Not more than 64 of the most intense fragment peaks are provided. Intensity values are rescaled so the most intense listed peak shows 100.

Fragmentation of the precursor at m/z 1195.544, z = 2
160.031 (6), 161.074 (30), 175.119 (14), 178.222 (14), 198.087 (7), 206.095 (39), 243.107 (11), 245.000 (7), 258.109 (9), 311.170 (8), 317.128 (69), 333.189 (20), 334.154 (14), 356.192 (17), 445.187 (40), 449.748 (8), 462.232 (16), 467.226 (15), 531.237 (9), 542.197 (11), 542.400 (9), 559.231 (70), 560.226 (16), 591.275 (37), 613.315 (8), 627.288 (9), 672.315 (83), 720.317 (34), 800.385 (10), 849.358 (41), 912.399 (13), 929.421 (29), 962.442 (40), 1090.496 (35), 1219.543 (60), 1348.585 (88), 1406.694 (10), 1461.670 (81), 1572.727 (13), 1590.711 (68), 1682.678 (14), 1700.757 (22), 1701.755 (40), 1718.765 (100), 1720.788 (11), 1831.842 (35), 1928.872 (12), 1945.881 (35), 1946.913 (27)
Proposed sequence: [Carbamidomethyl]-MQQNIQELEEQLEEEESAR (tentative); M[Carbamidomethyl]QQNIQELEEQLEEEESAR (doubtful)
The doubt is over which residue is modified.
Fragment ions for the leading candidate:
160.031 6 ?
161.074 30 a1
175.119 14 y1
178.222 14 ?
198.087 7 ?
206.095 39 ?
243.107 11 QN internal
245.000 7 ?
258.109 9 QE internal
311.170 8 ?
317.128 69 b2
333.189 20 y3
334.154 14 ?
356.192 17 QNI internal
445.187 40 b3
449.748 8 ?
462.232 16 y4
467.226 15 ?
531.237 9 a4
542.197 11 b4-NH3
542.400 9 ?
559.231 70 b4
560.226 16 ?
591.275 37 y5
613.315 8 ?
627.288 9 ?
672.315 83 b5
720.317 34 y6
800.385 10 ?
849.358 41 y7
912.399 13 b7-NH3
929.421 29 b7
962.442 40 y8
1090.496 35 y9
1219.543 60 y10
1348.585 88 y11
1406.694 10 ?
1461.670 81 y12
1572.727 13 ?
1590.711 68 y13
1682.678 14 ?
1700.757 22 y14-H2O
1701.755 40 y14-NH3
1718.765 100 y14
1720.788 11 ?
1831.842 35 y15
1928.872 12 b15
1945.881 35 y16
1946.913 27 ?

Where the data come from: Sample from Homo sapiens. The sample was digested using trypsin. Instrument: Orbitrap Fusion Lumos; fragmentation: HCD.